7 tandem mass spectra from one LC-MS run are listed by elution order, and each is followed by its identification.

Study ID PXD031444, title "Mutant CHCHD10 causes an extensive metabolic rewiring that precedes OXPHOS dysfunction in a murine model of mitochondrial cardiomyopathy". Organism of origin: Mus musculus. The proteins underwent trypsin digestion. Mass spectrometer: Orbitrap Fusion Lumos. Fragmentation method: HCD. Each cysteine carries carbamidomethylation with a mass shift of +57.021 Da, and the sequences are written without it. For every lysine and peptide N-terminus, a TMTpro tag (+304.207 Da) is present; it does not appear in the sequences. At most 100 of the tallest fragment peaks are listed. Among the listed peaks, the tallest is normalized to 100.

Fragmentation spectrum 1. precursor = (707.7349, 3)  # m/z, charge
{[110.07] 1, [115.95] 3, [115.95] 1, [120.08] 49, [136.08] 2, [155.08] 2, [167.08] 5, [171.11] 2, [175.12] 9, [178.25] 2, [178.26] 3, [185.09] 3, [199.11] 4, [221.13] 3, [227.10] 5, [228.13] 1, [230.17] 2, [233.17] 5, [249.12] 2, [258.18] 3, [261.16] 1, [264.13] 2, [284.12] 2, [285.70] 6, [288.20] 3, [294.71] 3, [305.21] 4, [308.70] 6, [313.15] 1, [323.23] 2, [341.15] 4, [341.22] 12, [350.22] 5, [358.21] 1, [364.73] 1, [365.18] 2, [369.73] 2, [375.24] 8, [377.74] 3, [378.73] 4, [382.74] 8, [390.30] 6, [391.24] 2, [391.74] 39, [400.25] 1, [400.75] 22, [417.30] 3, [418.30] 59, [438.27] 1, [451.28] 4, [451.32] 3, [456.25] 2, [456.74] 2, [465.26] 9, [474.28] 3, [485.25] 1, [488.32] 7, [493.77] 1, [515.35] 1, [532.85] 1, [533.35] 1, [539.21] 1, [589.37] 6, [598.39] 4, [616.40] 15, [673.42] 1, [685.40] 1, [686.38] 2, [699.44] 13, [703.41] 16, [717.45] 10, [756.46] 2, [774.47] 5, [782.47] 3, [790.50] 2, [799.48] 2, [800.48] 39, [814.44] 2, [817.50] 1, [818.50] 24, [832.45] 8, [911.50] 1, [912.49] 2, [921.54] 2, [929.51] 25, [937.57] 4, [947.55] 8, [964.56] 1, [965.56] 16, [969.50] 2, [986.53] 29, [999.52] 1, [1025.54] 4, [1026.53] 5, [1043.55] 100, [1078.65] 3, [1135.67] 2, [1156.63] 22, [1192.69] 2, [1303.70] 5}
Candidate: LPTTTFIGGPENTLSLR
Match confidence: confident
Close rivals: -
Molecular formula: C89[13C]7H158N22[15N]2O29
Share of listed intensity explained: 76%
Bonds covered: 16 of 16
Ion assignments: imm(F) 120.08 | internal-GP 155.08 | internal-IG 171.11 | y1 175.12 | internal-PT 199.11 | internal-TF-28 221.13 | internal-PE 227.10 | internal-IGG 228.13 | internal-FI-28 233.17 | internal-TF 249.12 | internal-FI 261.16 | internal-GPE 284.12 | y2 288.20 | whole tag 305.21 | internal-PEN 341.15 | y3-17 358.21 | y3 375.24 | a1 390.30 | b1 418.30 | y8-18^2 456.25 | y8-17^2 456.74 | y8^2 465.26 | y9-17^2 485.25 | y4 488.32 | y9^2 493.77 | b2 515.35 | y5 589.37 | b3-18 598.39 | b3 616.40 | y6-18 685.40 | y6-17 686.38 | b4-18 699.44 | y6 703.41 | b4 717.45 | a5 790.50 | b5-18 800.48 | y7-18 814.44 | b5 818.50 | y7 832.45 | y8-18 911.50 | y8-17 912.49 | y8 929.51 | a6 937.57 | b6-18 947.55 | b6 965.56 | y9-17 969.50 | y9 986.53 | y10-18 1025.54 | y10-17 1026.53 | y10 1043.55 | b7 1078.65 | b8 1135.67 | y11 1156.63 | b9 1192.69 | y12 1303.70

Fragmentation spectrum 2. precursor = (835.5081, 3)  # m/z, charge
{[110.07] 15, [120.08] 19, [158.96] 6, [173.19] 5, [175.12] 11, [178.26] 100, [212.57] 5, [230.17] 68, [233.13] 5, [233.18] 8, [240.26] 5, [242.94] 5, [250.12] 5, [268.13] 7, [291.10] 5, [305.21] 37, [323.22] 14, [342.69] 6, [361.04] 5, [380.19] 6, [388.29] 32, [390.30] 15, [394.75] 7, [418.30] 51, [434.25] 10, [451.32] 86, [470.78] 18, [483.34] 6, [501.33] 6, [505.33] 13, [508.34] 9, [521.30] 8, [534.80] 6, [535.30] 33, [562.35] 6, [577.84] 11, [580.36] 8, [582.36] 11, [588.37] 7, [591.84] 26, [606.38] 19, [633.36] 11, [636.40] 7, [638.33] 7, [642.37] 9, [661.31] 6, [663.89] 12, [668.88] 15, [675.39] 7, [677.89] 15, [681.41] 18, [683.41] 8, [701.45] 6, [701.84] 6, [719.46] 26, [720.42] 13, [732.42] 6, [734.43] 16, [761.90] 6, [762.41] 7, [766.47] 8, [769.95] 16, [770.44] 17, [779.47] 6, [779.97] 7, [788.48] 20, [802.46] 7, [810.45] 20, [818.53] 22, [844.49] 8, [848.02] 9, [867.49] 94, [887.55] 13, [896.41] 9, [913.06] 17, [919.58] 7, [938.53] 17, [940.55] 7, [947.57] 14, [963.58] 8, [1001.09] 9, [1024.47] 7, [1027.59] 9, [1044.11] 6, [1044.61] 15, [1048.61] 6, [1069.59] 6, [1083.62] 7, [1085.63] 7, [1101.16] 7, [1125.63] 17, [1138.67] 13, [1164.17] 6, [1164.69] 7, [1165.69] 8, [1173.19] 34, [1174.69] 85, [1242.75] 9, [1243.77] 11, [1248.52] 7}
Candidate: LSTLVETTLKETEK
Match confidence: confident
Close rivals: -
Molecular formula: C93[13C]21H197N19[15N]6O35
Share of listed intensity explained: 27%
Bonds covered: 12 of 13
Ion assignments: whole tag 305.21 | a1 390.30 | b1 418.30 | y1 451.32 | b2 505.33 | y2-18 562.35 | y2 580.36 | b3-18 588.37 | b3 606.38 | y3 681.41 | b4-18 701.45 | b4 719.46 | y8^2 779.47 | y8^2 iso1 779.97 | y4 810.45 | b5 818.53 | b10^2 848.02 | b6 947.57 | y13^2 1044.11 | y13^2 iso1 1044.61 | b7 1048.61 | y5 1242.75

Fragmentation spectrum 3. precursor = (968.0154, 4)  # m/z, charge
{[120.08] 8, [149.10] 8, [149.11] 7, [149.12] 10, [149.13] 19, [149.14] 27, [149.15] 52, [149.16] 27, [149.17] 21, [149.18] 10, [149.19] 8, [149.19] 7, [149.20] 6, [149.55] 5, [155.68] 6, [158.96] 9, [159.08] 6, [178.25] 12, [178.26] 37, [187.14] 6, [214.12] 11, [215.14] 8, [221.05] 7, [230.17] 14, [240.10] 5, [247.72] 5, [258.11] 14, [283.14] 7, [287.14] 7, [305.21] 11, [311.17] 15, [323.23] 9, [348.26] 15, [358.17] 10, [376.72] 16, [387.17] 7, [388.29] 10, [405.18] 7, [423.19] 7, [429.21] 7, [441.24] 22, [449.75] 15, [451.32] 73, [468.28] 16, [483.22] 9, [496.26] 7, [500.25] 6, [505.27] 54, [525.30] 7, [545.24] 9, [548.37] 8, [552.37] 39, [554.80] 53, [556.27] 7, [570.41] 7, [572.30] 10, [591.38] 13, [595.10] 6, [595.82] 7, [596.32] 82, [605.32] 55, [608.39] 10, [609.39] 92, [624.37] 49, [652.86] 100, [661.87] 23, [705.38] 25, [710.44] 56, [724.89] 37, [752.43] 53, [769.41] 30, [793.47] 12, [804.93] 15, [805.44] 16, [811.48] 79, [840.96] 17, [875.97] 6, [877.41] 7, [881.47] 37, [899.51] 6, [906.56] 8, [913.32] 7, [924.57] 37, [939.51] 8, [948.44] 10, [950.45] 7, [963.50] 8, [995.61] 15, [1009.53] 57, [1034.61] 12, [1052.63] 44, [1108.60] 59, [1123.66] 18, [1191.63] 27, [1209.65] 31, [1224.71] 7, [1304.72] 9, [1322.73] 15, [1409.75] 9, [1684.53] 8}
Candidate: YGVQEQVTISGAAAAAASASVSSSFTAGAITTGTK
Match confidence: confident
Close rivals: -
Molecular formula: C155[13C]14H276N40[15N]4O58
Share of listed intensity explained: 47%
Bonds covered: 20 of 34
Ion assignments: imm(F) 120.08 | internal-AS 159.08 | internal-TI-28 187.14 | internal-AAA 214.12 | internal-TI 215.14 | internal-QE-18 240.10 | internal-QE 258.11 | internal-SGAA 287.14 | whole tag 305.21 | internal-SSFT 423.19 | y1 451.32 | b1 468.28 | b2 525.30 | y2 552.37 | y3-18 591.38 | y3 609.39 | b3 624.37 | y4 710.44 | b4 752.43 | y5-18 793.47 | y5 811.48 | b5 881.47 | y6-18 906.56 | y6 924.57 | y7 995.61 | b6 1009.53 | y8-18 1034.61 | y8 1052.63 | b7 1108.60 | y9 1123.66 | b8-18 1191.63 | b8 1209.65 | y10 1224.71 | b9-18 1304.72 | b9 1322.73 | b10 1409.75

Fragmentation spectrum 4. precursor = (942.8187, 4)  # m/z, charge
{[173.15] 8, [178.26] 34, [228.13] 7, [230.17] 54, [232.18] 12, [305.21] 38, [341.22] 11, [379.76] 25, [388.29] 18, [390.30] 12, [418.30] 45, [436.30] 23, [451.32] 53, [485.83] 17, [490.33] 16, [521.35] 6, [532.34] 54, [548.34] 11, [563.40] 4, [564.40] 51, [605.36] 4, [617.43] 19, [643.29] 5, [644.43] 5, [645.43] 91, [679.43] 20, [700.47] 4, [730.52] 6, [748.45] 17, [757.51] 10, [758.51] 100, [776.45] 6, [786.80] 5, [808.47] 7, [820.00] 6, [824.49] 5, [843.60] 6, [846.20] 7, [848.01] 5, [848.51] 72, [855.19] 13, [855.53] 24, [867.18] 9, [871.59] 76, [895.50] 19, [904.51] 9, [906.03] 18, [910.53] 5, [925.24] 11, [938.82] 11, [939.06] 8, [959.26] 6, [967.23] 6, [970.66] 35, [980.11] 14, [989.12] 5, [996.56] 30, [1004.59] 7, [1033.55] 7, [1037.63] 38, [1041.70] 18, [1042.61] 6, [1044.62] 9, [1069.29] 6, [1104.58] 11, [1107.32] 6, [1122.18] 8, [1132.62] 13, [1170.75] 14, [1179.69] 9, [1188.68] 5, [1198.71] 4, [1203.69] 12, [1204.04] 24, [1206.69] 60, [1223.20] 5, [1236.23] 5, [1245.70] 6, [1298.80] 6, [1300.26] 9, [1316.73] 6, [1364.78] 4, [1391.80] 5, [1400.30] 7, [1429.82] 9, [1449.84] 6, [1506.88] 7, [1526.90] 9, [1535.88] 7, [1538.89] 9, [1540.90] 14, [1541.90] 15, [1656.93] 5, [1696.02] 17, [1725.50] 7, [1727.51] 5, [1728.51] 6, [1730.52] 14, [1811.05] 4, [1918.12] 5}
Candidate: LNIIIVAEGAIDKNGKPITSEDIK
Match confidence: confident
Close rivals: -
Molecular formula: C145[13C]28H295N33[15N]8O49
Share of listed intensity explained: 57%
Bonds covered: 20 of 23
Ion assignments: internal-NI 228.13 | whole tag 305.21 | internal-NII 341.22 | a1 390.30 | b1 418.30 | y1 451.32 | internal-GK 490.33 | b2 532.34 | internal-DK 548.34 | y2 564.40 | a3 617.43 | internal-PITSED 643.29 | b3 645.43 | y3 679.43 | internal-GKPI 700.47 | a4 730.52 | b4 758.51 | y4 808.47 | y9^2 820.00 | a5 843.60 | y10^2 848.51 | b5 871.59 | y5 895.50 | b6 970.66 | b13^2 980.11 | y6 996.56 | b7 1041.70 | b8 1170.75 | y8-18 1188.68 | y8 1206.69 | b10 1298.80 | b12 1526.90 | y10 1696.02

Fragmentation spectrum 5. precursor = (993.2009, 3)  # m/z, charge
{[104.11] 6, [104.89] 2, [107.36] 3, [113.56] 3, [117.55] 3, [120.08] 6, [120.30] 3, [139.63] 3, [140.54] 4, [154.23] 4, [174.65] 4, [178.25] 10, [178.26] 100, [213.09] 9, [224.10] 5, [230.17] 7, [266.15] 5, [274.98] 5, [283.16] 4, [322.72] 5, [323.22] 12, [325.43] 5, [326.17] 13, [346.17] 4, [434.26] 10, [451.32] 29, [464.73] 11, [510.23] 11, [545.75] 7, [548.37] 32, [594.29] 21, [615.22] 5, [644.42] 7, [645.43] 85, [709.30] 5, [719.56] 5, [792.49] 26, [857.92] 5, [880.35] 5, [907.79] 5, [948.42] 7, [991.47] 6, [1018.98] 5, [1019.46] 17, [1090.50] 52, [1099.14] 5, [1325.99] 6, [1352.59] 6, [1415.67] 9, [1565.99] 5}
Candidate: ECPPCAAPDLLGGPSVFIFPPK
Match confidence: probable
Close rivals: -
Molecular formula: C125[13C]14H215N27[15N]4O36S2
Share of listed intensity explained: 54%
Bonds covered: 10 of 21
Ion assignments: imm(F) 120.08 | internal-PD 213.09 | y3^2 323.22 | internal-PDL 326.17 | b1 434.26 | y1 451.32 | y2 548.37 | b2 594.29 | y3 645.43 | y4 792.49 | b5 948.42 | a6 991.47 | b6 1019.46 | b7 1090.50 | b10 1415.67

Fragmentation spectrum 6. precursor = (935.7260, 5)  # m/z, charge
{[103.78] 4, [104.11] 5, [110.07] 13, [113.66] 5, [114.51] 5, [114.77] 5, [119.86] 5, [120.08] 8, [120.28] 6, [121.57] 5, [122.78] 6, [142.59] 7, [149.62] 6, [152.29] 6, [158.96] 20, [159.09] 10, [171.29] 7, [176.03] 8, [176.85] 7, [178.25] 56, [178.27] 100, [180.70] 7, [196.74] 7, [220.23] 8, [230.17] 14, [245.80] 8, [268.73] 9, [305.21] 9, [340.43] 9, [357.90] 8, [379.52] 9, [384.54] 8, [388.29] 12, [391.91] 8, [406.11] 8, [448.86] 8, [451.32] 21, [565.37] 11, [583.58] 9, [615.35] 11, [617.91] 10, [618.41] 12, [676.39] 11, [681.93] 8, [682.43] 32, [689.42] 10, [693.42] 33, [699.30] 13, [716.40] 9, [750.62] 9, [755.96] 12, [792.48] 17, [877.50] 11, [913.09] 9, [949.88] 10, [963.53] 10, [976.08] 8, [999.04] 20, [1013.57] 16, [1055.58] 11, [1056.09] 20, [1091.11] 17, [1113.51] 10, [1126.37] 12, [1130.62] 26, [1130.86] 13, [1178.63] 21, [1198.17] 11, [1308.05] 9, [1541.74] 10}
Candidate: AIEALKEFNEDGALAVLQQFKDSDLSHVQNK
Match confidence: confident
Close rivals: -
Molecular formula: C184[13C]28H341N45[15N]8O63
Share of listed intensity explained: 35%
Bonds covered: 15 of 30
Ion assignments: imm(H) 110.07 | imm(F) 120.08 | whole tag 305.21 | y1 451.32 | y2 565.37 | b6^2 617.91 | b6^2 iso1 618.41 | y3-17 676.39 | b7^2 682.43 | b4 689.42 | y3 693.42 | b8^2 755.96 | y4 792.48 | b10^2 877.50 | b12^2 963.53 | b13^2 999.04 | y12^2 1013.57 | b14^2 1055.58 | b14^2 iso1 1056.09 | b15^2 1091.11 | y15^2 1198.17

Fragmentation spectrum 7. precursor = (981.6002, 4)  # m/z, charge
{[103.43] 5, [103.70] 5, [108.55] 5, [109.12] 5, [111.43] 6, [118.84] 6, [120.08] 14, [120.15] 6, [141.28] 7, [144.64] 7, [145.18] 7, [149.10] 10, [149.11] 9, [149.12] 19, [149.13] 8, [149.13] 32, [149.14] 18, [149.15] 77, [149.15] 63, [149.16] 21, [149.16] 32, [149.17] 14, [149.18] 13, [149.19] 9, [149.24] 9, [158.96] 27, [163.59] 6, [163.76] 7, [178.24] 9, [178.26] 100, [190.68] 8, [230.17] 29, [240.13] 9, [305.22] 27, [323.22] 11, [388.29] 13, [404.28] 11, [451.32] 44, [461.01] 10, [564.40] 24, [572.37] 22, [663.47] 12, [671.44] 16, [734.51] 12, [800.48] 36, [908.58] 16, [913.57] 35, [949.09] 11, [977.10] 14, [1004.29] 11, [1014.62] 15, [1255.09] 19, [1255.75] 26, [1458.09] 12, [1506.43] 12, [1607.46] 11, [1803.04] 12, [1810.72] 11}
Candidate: PGIVELPTLEELKVEEVKVSSAVLK
Match confidence: probable
Close rivals: -
Molecular formula: C155[13C]28H312N32[15N]8O51
Share of listed intensity explained: 27%
Bonds covered: 10 of 24
Ion assignments: whole tag 305.22 | y1 451.32 | y2 564.40 | b3 572.37 | y3 663.47 | b4 671.44 | y4 734.51 | b5 800.48 | y6 908.58 | b6 913.57 | prec-18^4 977.10 | y19^3 1004.29 | b13^2 1014.62